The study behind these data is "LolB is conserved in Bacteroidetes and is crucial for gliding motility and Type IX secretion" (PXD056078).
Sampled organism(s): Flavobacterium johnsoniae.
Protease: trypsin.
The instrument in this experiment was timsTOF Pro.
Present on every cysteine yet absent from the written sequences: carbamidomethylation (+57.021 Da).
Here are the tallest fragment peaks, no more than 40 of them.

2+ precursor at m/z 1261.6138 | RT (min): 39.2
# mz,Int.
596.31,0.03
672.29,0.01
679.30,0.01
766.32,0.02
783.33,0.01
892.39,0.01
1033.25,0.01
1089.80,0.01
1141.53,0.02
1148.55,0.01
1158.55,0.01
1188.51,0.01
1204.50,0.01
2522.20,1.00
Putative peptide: LNSNNEQIEVSSSQIISSDWSGK
Certainty: uncertain
Alternatives: none
Observed mass: 2521.213 Da
Assignments: [(672.29, "b6"), (679.30, "y6"), (766.32, "y7"), (783.33, "b7-NH3"), (1141.53, "b10"), (2522.20, "prec")]